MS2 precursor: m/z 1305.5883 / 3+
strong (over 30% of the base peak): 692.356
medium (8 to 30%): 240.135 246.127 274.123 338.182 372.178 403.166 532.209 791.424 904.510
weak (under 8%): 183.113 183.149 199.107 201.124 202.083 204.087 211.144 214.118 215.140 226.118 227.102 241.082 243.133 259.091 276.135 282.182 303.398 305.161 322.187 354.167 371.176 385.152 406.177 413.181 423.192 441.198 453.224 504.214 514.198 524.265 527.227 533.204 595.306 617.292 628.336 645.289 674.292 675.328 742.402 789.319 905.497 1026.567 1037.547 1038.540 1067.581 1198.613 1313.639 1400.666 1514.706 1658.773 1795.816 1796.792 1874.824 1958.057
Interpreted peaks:
183.149	int(LP-28)
199.107	int(PE-28)
202.083	int(SN)
211.144	int(LP)
215.140	int(IE-28)
227.102	int(PE)
240.135	int(PAA)
241.082	int(EE-18)
243.133	int(IE)
246.127	a2
259.091	int(EE)
274.123	b2
276.135	int(FQ)
305.161	y2-17
322.187	y2
354.167	int(IEE-18)
371.176	int(PAAM)
372.178	int(IEE)
385.152	b3-18
403.166	b3
413.181	int(PEW)
453.224	y3
504.214	a4
514.198	b4-18
524.265	y4
527.227	int(PEWN)
532.209	b4
595.306	y5
645.289	b5
674.292	int(PEWNF)
675.328	y6-17
692.356	y6
789.319	int(PEWNFD)
791.424	y7
904.510	y8
1067.581	y9
1198.613	y10
1313.639	y11
1400.666	y12
1514.706	y13
1658.773	y15
1874.824	y17
ID: C(+57.02)IEELPEWNFDGSSTFQSEGSNSDMYLVPAAMFR
Confidence: 0.99
PTMs: carbamidomethylation on C1; Molecular formula: C171H248N42O58S3; Precursor error: +13.3 ppm; Explained intensity: 84%; Bonds covered: 18 of 33; Measured neutral mass: 3913.743 Da; Residues the ladder does not order: C1-I2, P6-Q17, S18-E19, G20-S21, F33-R34

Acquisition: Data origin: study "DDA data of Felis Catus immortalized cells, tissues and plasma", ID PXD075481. The sample analysed here came from Felis catus. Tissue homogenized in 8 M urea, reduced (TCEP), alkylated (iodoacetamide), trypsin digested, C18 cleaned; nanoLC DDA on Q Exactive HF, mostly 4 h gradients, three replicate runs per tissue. Recorded for this sample: material: brain tissue; health: healthy. Proteins were cut into peptides with trypsin. Instrument and fragmentation method: Q Exactive HF, HCD.